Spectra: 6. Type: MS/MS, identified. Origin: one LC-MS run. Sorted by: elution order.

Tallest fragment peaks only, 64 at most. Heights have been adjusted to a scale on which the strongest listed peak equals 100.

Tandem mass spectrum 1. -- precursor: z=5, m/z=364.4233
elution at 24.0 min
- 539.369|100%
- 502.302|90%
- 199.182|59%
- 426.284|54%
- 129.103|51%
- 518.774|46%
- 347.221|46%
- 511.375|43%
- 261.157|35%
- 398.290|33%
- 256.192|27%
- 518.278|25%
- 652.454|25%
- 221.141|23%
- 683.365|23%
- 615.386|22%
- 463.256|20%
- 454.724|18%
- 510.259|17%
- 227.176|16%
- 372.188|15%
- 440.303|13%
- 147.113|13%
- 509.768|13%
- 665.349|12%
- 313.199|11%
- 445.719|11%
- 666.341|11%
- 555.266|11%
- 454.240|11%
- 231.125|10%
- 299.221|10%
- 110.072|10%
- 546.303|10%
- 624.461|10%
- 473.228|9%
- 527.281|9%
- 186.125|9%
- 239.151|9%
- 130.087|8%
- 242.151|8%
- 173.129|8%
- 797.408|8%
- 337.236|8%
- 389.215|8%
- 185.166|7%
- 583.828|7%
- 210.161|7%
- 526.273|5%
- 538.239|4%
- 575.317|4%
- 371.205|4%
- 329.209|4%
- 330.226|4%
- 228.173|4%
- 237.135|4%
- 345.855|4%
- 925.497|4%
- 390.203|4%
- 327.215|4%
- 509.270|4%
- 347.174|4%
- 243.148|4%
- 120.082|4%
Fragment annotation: immonium H 110.072, y1-H2O 129.103, y1-NH3 130.087, y1 147.113, a2 185.166, internal GK 186.125, internal II-CO 199.182, internal II 227.176, internal IQ 242.151, y2-H2O 243.148, y2 261.157, internal VRG 313.199, internal RGI 327.215, internal QGGK 371.205, y3-H2O 372.188, y3 390.203, a4 398.290, b4 426.284, internal RGII 440.303, y8++ 463.256, a5 511.375, y9-H2O++ 518.278, y9-NH3++ 518.774, y9++ 527.281, b5 539.369, y4 546.303, y10-NH3++ 575.317, y10++ 583.828, a6 624.461, b6 652.454, y5-H2O 665.349, y5-NH3 666.341, y5 683.365, y8 925.497
Peptide matches:
1. IVRGIIIQGGKHRENK (99%)
Monoisotopic mass: 1817.0748 Da; From protein: Neuropilin-1 (NRP1, O14786); Position in protein: 494-509; Species: Homo sapiens

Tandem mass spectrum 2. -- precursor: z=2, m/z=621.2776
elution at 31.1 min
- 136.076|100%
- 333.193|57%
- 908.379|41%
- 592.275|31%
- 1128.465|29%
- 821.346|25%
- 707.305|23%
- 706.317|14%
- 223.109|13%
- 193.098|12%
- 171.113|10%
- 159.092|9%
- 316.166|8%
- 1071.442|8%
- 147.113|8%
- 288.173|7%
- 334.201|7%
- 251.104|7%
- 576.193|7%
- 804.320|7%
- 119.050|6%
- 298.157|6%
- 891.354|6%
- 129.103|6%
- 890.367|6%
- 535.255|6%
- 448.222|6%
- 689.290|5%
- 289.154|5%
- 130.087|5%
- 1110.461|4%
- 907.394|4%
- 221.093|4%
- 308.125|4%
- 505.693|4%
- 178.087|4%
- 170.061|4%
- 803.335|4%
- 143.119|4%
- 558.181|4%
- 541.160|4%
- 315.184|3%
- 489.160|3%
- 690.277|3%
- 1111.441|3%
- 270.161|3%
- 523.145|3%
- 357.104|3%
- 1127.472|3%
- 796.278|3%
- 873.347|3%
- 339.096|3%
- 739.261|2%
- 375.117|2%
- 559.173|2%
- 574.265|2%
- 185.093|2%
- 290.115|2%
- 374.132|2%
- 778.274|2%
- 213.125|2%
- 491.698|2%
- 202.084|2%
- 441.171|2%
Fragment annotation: y1-H2O 129.103, y1-NH3 130.087, immonium Y 136.076, a2 143.119, y1 147.113, immonium W 159.092, b2 171.113, internal GY-CO 193.098, internal SN 202.084, internal GY 221.093, internal YS-CO 223.109, internal YS 251.104, internal GYS-H2O 290.115, internal GYS 308.125, y2-H2O 315.184, b3-H2O 316.166, y2 333.193, internal SNN[+0.9840]G 374.132, internal N[+0.9840]GSD 375.117, y3 448.222, b5 535.255, y5-H2O 574.265, y5 592.275, b7-H2O 689.290, b7-NH3 690.277, b7 707.305, y7-H2O 803.335, y7-NH3 804.320, y7 821.346, y8-H2O 890.367, b9-H2O 891.354, y8 908.379, y9 1071.442, y10-H2O 1110.461, y10-NH3 1111.441, y10 1128.465
Peptide matches:
1. IGYSNN[+0.9840]GSDWK (90%)
2. IGYSN[+0.9840]NGSDWK (5%)
Localization is not certain.
Monoisotopic mass: 1240.5360 Da; From protein: Neuropilin-1 (NRP1, O14786); Position in protein: 517-527; Species: Homo sapiens

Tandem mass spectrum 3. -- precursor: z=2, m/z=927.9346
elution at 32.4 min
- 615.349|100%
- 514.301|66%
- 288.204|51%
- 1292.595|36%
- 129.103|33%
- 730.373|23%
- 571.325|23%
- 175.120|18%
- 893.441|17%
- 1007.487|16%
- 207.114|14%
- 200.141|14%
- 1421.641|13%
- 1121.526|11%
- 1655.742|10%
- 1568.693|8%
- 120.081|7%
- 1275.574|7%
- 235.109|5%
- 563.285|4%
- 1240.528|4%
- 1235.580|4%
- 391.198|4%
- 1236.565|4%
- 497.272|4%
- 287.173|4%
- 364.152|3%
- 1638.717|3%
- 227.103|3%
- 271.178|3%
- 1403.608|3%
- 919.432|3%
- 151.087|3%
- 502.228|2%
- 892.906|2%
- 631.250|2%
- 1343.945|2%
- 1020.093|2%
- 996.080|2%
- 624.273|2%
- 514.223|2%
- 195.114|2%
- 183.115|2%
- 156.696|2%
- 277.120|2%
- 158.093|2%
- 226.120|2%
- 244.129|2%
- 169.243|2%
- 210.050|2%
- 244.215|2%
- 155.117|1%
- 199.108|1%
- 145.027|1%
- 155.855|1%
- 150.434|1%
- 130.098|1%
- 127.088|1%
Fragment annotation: immonium F 120.081, y1-NH3 158.093, y1 175.120, b2-NH3 183.115, internal TP 199.108, b2 200.141, internal SF-CO 207.114, internal PE 227.103, internal SF 235.109, y2-NH3 271.178, internal FE 277.120, b3 287.173, y2 288.204, internal SFE 364.152, y4-NH3 497.272, y4 514.301, b5 563.285, y5 615.349, y6 730.373, y7 893.441, precursor-NH3++ 919.432, y8 1007.487, y9 1121.526, y10 1235.580, b11 1240.528, y11-NH3 1275.574, y11 1292.595, y12 1421.641, y13 1568.693, y14-NH3 1638.717, y14 1655.742
Peptide matches:
1. AKSFEGNNNYDTPELR (99%)
Monoisotopic mass: 1853.8544 Da; From protein: Neuropilin-1 (NRP1, O14786); Position in protein: 537-552; Species: Homo sapiens

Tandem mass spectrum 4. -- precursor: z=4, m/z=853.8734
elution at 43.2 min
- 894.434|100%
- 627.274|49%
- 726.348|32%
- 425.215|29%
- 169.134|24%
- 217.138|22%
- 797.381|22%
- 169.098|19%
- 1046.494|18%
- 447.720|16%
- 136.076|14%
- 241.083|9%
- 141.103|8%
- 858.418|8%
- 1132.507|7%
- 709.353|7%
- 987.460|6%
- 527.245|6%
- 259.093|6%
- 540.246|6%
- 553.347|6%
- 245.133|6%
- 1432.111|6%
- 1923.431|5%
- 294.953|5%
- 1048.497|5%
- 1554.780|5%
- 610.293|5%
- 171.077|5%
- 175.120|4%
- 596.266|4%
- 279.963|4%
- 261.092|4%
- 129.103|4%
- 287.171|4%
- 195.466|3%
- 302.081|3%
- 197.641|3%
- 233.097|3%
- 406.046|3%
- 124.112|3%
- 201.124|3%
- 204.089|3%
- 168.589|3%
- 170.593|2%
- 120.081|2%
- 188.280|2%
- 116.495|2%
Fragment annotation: immonium Y 136.076, internal PA-CO 141.103, internal PA 169.098, y1 175.120, internal SI 201.124, a2 217.138, internal EM-CO 233.097, internal EE-H2O 241.083, b2 245.133, internal EE 259.093, internal EM 261.092, y3 425.215, y8++ 447.720, internal PGKED 527.245, y4 540.246, y5 627.274, y6 726.348, y7 797.381, y8 894.434
Peptide matches:
1. LMYDNTSEMPGKEDSIMEEESTPAVSDYSR as its M+1 isotope (90%)
Monoisotopic mass: 3410.4476 Da; From protein: E3 ubiquitin-protein ligase UBR1 (UBR1, Q8IWV7); Position in protein: 1050-1079; Species: Homo sapiens

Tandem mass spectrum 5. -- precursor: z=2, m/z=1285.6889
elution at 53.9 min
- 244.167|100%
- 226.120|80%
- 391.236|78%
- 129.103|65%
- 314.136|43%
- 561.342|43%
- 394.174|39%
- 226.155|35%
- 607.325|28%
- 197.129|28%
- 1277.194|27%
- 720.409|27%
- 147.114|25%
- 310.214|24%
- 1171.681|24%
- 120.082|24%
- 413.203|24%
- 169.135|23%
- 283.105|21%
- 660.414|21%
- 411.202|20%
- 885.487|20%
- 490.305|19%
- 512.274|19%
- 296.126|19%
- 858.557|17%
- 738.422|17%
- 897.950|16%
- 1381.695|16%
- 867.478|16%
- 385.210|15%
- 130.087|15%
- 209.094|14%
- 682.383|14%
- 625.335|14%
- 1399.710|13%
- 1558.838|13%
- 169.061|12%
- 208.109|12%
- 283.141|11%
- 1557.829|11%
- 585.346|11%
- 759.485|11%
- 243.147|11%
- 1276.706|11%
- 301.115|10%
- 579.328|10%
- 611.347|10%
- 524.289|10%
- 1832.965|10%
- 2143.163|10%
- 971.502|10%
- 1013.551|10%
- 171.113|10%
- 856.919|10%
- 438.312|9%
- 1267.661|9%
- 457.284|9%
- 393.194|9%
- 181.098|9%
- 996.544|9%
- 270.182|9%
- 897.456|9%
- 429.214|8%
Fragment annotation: immonium F 120.082, y1-H2O 129.103, y1-NH3 130.087, y1 147.114, b2-H2O 169.061, internal PV-CO 169.135, internal VA 171.113, internal PV 197.129, y2-H2O 226.155, internal NK 243.147, y2 244.167, internal VVA 270.182, b3-H2O 283.105, internal PTD-H2O 296.126, b3 301.115, internal PVL 310.214, internal PTD 314.136, y3 391.236, b4-H2O 411.202, internal PTDV 413.203, b4 429.214, internal KPVL 438.312, internal PVLF 457.284, y4 490.305, internal PTDVV 512.274, y5 561.342, internal PVLFQ 585.346, b6-H2O 607.325, internal PTDVVV 611.347, b6 625.335, y6 660.414, b7-H2O 720.409, b7 738.422, y7 759.485, b16++ 856.919, y8 858.557, b8-H2O 867.478, b8 885.487, b17-H2O++ 897.456, b17-NH3++ 897.950, b9 1013.551, y11 1171.681, b12-H2O 1267.661, precursor-NH3++ 1277.194, b13-H2O 1381.695, b13 1399.710, y15 1557.829, y15 M+1 1558.838, y17 1832.965
Peptide matches:
1. EGNKPVLFQGNTNPTDVVVAVFPK (99%)
Monoisotopic mass: 2569.3540 Da; From protein: Neuropilin-1 (NRP1, O14786); Position in protein: 374-397; Species: Homo sapiens

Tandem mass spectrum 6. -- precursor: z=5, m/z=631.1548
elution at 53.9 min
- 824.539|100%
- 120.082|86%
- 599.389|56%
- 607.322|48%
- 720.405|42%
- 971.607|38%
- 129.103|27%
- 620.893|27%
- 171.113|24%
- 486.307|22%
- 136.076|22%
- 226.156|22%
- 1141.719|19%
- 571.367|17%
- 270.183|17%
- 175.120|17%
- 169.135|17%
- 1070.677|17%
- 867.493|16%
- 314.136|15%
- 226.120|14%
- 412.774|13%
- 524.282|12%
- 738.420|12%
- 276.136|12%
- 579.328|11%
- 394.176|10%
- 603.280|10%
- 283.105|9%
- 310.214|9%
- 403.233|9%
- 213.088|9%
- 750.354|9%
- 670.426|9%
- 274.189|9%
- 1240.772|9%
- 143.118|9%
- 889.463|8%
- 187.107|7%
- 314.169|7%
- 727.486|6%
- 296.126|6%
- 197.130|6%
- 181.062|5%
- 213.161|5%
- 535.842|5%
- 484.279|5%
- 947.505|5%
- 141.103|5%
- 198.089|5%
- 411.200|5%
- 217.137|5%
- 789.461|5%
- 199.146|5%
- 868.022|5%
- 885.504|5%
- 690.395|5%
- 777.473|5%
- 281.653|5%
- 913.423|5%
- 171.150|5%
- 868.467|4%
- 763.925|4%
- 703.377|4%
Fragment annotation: immonium F 120.082, internal VA-CO 143.118, internal PV-CO 169.135, internal VA 171.113, internal VV-CO 171.150, y1 175.120, internal PV 197.130, internal VV 199.146, internal VL 213.161, internal KP 226.156, internal VVA 270.183, internal FQ 276.136, b3-H2O 283.105, internal PTD-H2O 296.126, internal PVL 310.214, internal PTD 314.136, b4-H2O 411.200, y7++ 412.774, y8++ 486.307, y9++ 535.842, y10++ 571.367, y5 599.389, b6-H2O 607.322, y11++ 620.893, y12++ 670.426, b7-H2O 720.405, y6 727.486, b7 738.420, y14++ 777.473, y7 824.539, y16-NH3++ 868.022, b8-NH3 868.467, y8 971.607, y9 1070.677, y10 1141.719, y11 1240.772
Peptide matches:
1. EGNKPVLFQGNTNPTDVVVAVFPKPLITR as its M+1 isotope (90%)
Monoisotopic mass: 3149.7237 Da; From protein: Neuropilin-1 (NRP1, O14786); Position in protein: 374-402; Species: Homo sapiens

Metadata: Taxon: Homo sapiens. The proteins had been digested by trypsin. The fragmentation method was HCD.